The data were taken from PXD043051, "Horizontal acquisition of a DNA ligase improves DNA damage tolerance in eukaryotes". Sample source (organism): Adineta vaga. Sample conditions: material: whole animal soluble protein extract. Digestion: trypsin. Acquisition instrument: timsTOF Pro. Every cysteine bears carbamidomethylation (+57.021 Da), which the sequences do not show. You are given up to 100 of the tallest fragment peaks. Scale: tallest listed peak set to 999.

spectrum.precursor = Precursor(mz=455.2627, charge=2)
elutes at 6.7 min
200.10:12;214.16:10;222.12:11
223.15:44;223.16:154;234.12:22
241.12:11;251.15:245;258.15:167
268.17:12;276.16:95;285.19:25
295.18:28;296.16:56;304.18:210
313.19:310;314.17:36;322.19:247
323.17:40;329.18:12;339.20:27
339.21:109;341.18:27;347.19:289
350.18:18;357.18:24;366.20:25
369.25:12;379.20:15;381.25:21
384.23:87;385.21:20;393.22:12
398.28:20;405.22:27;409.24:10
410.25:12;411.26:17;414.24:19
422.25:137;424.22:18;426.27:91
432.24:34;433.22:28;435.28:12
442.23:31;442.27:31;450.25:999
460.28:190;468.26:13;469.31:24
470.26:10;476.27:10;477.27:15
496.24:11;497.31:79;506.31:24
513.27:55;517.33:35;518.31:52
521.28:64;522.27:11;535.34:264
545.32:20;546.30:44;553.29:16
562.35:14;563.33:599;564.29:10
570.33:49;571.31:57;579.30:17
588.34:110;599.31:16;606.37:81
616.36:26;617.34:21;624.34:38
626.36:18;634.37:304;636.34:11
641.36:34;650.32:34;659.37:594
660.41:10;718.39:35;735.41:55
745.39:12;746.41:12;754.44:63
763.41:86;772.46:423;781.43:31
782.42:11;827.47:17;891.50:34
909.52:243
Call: HLAQIAEK
Confidence: very high
Modified residues: none
Chemical formula: C40H68N12O12
Theoretical neutral mass: 908.5080 Da
Precursor error: +3.2 ppm
Bond coverage: 7 of 7
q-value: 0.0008
Observed mass: 908.511 Da
Annotation:
223.16,a2
251.15,b2
258.15,y2-H2O
276.16,y2
296.16,internal IAE-H2O
304.18,b3-H2O
313.19,internal LAQ
314.17,internal IAE
322.19,b3
329.18,y3-H2O
347.19,y3
384.23,internal AQIA
422.25,a4
426.27,internal LAQI
432.24,b4-H2O
433.22,b4-NH3
442.23,internal QIAE
442.27,y4-H2O
450.25,b4
460.28,y4
535.34,a5
545.32,b5-H2O
546.30,b5-NH3
563.33,b5
570.33,y5-H2O
571.31,y5-NH3
588.34,y5
606.37,a6
616.36,b6-H2O
634.37,b6
641.36,y6-H2O
659.37,y6
735.41,a7
763.41,b7
772.46,y7
909.52,prec